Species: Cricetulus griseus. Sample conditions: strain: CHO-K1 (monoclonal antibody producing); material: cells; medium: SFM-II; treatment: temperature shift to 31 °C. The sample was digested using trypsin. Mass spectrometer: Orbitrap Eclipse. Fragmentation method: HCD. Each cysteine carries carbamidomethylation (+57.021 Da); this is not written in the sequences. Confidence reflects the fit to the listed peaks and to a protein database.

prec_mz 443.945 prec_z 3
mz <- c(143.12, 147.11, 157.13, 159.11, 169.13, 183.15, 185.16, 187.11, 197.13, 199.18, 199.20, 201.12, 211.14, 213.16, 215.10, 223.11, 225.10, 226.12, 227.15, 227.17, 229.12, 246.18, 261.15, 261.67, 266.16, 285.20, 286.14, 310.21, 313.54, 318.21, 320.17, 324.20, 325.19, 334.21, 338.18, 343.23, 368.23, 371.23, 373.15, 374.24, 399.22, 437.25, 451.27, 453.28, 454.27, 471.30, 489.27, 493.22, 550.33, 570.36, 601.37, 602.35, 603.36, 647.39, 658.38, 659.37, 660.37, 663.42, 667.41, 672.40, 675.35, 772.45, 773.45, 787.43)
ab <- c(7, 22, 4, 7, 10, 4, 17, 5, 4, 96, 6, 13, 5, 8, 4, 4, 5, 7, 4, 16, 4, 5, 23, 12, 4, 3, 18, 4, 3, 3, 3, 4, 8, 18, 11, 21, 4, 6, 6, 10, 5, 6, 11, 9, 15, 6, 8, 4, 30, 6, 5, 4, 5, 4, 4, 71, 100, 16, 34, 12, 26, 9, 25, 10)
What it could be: {"ISHLVLPVQPVK": 0.99}
Modified residues: none; Chemical formula: C63H108N16O15; Backbone bonds with an ion: 10 of 11; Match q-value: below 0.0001; Protein match: Torsin-1A-interacting protein 1 (LOC100755074, G3H7J2); Measured neutral mass: 1328.813 Da; Residues whose order the peaks leave open: I1-S2
Fragment ions: {"y1": 147.11, "b2": 201.12, "y2": 246.18, "b3-H2O": 320.17, "internal-PVQ": 325.19, "y6^2": 334.21, "b3": 338.18, "y3": 343.23, "internal-SHLV": 437.25, "b4": 451.27, "y4-H2O": 453.28, "y4-NH3": 454.27, "y4": 471.30, "b5": 550.33, "y5": 570.36, "b6": 663.42, "y6": 667.41}
Likely co-fragmented peptide: IIGIDINK (2+), giving b2 227.17, y2 261.15, y3 374.24, y4 489.27, y5 602.35, y6 659.37, y7 772.45